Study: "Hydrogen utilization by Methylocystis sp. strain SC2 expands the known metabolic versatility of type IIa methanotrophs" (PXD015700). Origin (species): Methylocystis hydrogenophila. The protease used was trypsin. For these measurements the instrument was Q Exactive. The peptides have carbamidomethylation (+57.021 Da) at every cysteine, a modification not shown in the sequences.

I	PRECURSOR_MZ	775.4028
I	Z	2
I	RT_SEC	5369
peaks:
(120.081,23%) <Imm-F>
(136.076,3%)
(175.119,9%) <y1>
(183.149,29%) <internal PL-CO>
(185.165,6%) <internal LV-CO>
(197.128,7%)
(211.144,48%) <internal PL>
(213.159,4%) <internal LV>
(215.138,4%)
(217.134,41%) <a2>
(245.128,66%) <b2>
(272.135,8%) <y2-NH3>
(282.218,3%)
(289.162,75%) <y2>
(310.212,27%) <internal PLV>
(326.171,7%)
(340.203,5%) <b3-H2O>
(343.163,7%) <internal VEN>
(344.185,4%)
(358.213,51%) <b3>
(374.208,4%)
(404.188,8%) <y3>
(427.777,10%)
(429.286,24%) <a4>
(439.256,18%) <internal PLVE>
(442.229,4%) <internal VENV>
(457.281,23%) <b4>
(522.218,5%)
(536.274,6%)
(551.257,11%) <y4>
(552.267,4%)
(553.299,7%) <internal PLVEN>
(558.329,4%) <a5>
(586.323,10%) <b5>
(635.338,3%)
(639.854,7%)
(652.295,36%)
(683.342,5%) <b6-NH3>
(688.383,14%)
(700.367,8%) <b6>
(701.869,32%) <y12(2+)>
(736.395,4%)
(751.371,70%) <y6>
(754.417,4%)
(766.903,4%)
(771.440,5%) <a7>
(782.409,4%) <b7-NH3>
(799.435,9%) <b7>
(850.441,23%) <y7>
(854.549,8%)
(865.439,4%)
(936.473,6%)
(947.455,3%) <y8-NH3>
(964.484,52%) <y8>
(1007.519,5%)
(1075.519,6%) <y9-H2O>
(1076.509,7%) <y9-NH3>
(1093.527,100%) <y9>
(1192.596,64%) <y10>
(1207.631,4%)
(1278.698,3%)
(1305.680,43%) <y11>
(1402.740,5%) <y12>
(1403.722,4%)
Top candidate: FPLVENVVTFDNR 0.99
PTMs: none
Calculated monoisotopic mass: 1548.7936 Da
Error: -1.7 ppm
Bond coverage: 11 of 12
From protein: Protein HflC (hflC, A0ABX6EMV3)
Protein positions: 57-69
Probable co-eluting peptide: LTEISAAEALETFR, 2+, precursor 775.91. Ions: b2 215.138, y6 736.395, y7 865.439, y8 936.473, y9 1007.519, y11 1207.631